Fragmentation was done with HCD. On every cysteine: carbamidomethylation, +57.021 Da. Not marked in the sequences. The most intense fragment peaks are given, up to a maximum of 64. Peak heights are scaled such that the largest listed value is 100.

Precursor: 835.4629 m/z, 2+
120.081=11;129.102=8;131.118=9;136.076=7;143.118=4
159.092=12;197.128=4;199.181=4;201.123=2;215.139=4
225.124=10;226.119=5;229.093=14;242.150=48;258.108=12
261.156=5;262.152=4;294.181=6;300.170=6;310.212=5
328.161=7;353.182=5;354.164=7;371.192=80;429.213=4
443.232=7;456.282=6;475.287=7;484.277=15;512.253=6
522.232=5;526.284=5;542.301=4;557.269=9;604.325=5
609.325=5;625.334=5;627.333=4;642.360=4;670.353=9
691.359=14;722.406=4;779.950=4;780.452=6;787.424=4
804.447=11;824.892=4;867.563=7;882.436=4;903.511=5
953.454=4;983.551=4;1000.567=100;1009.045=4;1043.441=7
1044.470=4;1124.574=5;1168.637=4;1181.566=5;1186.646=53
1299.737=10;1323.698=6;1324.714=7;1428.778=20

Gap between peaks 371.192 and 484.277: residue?
A gap of 113.085 fits leucine or isoleucine (L/I), residue mass 113.084.

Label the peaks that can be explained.
ion	m/z
y2	261.156
y4	475.287
y5	604.325
y6	691.359
y7	804.447
y8	903.511
y9	1000.567
y10	1186.646
y11	1299.737
y12	1428.778
b2	242.150
b3	371.192
b4	484.277
b5	670.353
y1-H2O	129.102
y7-NH3	787.424
y9-NH3	983.551
y10-H2O	1168.637
b2-NH3	225.124
b3-H2O	353.182
b3-NH3	354.164
a4	456.282
a5	642.360
int PV	197.128
int LS	201.123
int TL	215.139
int QE	258.108
int IW	300.170
int PVL	310.212
int EIW	429.213
int PVLSE	526.284
int QEIW	557.269
int PVLSET	627.333
Imm-W	159.092

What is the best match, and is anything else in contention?
IQEIWPVLSETLNK (very strong)

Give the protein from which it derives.
Transportin-3 (TNPO3, Q9Y5L0), residues 638 to 651.

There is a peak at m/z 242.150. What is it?
Peak at m/z 242.150, assigned b2: the first 2 residues (IQ), charge 1+.

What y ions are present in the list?
y2, y4, y5, y6, y7, y8, y9, y10, y11 and y12.

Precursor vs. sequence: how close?
The calculated m/z comes out at 835.4616, for an error of +1.5 ppm.